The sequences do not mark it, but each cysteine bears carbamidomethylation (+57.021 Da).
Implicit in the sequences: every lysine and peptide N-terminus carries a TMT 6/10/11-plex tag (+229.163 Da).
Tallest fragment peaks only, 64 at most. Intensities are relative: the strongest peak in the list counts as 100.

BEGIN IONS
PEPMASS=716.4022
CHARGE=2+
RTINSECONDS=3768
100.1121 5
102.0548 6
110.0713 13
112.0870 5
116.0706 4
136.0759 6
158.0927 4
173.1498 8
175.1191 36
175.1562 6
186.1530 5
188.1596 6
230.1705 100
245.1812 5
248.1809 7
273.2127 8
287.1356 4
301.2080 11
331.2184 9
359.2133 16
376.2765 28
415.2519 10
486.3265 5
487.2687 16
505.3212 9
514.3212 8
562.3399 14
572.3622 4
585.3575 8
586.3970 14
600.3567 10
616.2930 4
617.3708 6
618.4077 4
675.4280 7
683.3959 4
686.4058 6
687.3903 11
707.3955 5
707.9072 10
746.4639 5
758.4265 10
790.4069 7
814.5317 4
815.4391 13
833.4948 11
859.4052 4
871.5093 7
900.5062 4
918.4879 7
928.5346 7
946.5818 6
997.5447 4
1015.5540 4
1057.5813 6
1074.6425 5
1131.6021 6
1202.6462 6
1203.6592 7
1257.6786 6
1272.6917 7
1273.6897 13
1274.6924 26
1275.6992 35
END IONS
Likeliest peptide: ANVATEISIER - 99%
Molecular formula: C58[13C]4H107N16[15N]O21 | Error: -2.3 ppm | Bonds covered: 9 of 10 | Neutral mass: 1430.790 Da
Fragment ions:
imm(E)	102.0548
imm(R-NH3)	112.0870
y(1)-NH3	158.0927
y(1)	175.1191
tag ion	230.1705
a(1)	273.2127
y(2)-NH3	287.1356
b(1)	301.2080
b(2)	415.2519
a(3)	486.3265
b(3)	514.3212
b(4)	585.3575
y(5)	617.3708
b(5)	686.4058
precursor-H2O++	707.3955
b(6)	815.4391
y(8)	918.4879
b(7)	928.5346
b(8)-H2O	997.5447
b(8)	1015.5540
y(10)	1131.6021
b(10)	1257.6786

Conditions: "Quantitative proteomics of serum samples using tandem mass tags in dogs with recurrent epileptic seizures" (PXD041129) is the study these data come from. Sample organism: Canis lupus. Conditions of this sample: material: serum. The proteins underwent trypsin digestion. For these measurements the instrument was Q Exactive.